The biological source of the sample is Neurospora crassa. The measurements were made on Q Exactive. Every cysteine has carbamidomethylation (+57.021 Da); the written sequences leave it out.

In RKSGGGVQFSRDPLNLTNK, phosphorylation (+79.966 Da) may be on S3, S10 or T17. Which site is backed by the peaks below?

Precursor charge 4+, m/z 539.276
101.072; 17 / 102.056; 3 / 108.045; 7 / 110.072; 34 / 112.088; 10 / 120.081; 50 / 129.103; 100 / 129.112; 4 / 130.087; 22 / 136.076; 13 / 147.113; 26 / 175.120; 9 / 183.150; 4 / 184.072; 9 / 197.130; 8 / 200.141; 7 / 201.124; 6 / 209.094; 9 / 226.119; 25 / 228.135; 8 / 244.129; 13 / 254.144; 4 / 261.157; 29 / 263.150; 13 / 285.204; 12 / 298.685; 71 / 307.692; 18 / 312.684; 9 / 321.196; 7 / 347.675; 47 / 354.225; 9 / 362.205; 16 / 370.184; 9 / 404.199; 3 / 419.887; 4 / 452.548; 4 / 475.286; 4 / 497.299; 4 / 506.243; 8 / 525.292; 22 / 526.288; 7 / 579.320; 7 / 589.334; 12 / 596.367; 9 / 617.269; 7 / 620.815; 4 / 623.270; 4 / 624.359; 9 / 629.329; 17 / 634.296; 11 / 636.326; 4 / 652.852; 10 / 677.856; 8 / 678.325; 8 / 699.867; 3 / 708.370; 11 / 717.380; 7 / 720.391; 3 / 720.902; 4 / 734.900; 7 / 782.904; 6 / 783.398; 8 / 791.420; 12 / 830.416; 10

On the basis of y10²⁺ at 579.320, b6 at 623.270 and y11²⁺ at 652.852, the site that fits is S3, not S10. For y3 at 362.205, y5 at 589.334 and y11²⁺ at 652.852, S3 gives a match and placement on T17 gives none. Modified at S3: RKS[Phospho]GGGVQFSRDPLNLTNK.

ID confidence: 0.99
Identified fragments:
ion	m/z
y1	147.113
y2	261.157
y3	362.205
y4	475.286
y5	589.334
y10²⁺	579.320
y11²⁺	652.852
b2	285.204
b6	623.270
b11²⁺	620.815
b12²⁺	678.325
b12³⁺	452.548
b14²⁺	783.398
y1-H2O	129.103
y1-NH3	130.087
y2-NH3	244.129
y12-NH3²⁺	708.370
b3-H3PO4	354.225
b6-H3PO4	525.292
b6-H3PO4²⁺	263.150
b7-H3PO4	624.359
b7-H3PO4²⁺	312.684
b12-H3PO4²⁺	629.329
b13-H3PO4²⁺	677.856
b15-H3PO4²⁺	791.420
a1	129.112
internal FSRD	506.243
Imm-Q	101.072
Imm-R-NH3	112.088
Imm-F	120.081
b6-H3PO4 iso1	526.288